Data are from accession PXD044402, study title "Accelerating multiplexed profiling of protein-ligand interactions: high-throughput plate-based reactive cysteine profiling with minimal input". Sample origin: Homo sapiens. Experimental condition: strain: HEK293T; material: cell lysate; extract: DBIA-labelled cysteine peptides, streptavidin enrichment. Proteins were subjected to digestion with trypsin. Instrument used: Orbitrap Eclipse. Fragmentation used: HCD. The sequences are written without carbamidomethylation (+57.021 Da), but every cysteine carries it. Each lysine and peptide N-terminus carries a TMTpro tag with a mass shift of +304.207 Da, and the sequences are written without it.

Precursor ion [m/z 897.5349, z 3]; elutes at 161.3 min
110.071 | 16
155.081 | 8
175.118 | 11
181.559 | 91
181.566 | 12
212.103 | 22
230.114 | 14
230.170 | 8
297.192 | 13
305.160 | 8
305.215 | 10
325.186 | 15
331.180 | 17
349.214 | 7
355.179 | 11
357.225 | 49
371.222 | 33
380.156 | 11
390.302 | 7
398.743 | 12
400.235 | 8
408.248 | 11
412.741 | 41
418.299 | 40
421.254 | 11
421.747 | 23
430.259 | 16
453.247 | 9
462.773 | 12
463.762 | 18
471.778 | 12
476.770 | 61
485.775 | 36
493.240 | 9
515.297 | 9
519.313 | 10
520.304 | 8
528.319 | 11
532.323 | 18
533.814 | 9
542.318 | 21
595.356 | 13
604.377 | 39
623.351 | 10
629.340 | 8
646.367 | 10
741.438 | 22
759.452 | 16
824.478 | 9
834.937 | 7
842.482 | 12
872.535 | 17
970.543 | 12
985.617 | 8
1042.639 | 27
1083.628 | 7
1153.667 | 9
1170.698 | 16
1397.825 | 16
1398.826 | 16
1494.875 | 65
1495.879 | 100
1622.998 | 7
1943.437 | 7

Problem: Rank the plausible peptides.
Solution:
1. IWHTQLLPGGLQGLILNPIFR, 99%

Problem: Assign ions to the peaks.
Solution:
110.071: imm. H
155.081: PG internal
175.118: y1
212.103: NP internal
230.114: TQ internal
305.160: y2-NH3
305.215: tag ion
325.186: LNP internal
371.222: b3++
390.302: a1
412.741: b4-H2O++
418.299: b1
421.747: b4++
453.247: PGGLQ internal
476.770: b5-H2O++
485.775: b5++
515.297: y4-NH3
532.323: y4
542.318: b6++
604.377: b2
629.340: y5-NH3
646.367: y5
741.438: b3
759.452: y6
824.478: b4-H2O
842.482: b4
872.535: y7
970.543: b5
985.617: y8
1042.639: y9
1083.628: b6
1153.667: y10-NH3
1170.698: y10
1397.825: y13
1398.826: y13 isotope
1494.875: y14
1495.879: y14 isotope

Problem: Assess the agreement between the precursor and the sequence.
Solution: Referenced to the computed m/z of 897.5325, the error is +2.7 ppm.

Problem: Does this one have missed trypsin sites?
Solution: None present.

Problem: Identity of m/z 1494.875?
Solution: m/z 1494.875 = y14; the last 14 residues (PGGLQGLILNPIFR), charge 1+.